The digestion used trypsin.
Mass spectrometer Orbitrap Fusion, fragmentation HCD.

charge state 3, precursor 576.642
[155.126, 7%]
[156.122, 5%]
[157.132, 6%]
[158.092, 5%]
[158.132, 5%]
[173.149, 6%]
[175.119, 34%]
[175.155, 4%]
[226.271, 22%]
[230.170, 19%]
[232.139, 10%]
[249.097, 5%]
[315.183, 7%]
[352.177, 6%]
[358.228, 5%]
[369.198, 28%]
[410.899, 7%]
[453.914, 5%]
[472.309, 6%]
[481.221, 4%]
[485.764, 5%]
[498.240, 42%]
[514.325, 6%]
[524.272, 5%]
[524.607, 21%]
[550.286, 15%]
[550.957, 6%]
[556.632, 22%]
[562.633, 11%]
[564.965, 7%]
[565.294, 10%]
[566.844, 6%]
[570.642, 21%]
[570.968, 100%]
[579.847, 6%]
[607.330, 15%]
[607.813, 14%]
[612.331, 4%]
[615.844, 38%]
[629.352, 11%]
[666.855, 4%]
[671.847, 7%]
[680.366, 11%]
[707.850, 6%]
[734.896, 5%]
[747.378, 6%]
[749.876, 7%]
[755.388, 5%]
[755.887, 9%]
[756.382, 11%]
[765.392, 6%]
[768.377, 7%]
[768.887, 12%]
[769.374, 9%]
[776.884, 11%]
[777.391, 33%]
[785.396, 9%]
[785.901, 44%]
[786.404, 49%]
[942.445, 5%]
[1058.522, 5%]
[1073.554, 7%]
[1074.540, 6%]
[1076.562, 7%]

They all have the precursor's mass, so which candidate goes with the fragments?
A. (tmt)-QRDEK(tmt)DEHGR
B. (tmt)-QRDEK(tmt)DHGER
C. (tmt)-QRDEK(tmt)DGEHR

The answer is A.

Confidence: 99%
Labelled peaks: y1-NH3 = 158.092 | y1 = 175.119 | whole tag = 230.170 | y2 = 232.139 | b3++ = 315.183 | b1 = 358.228 | y3 = 369.198 | y6++ = 485.764 | y4 = 498.240 | b2 = 514.325 | y7++ = 550.286 | parent-H2O+++ = 570.642 | parent-NH3+++ = 570.968 | b6-NH3++ = 607.330 | b3-NH3 = 612.331 | b6++ = 615.844 | b3 = 629.352 | b7-NH3++ = 671.847 | b7++ = 680.366 | b9-NH3++ = 768.887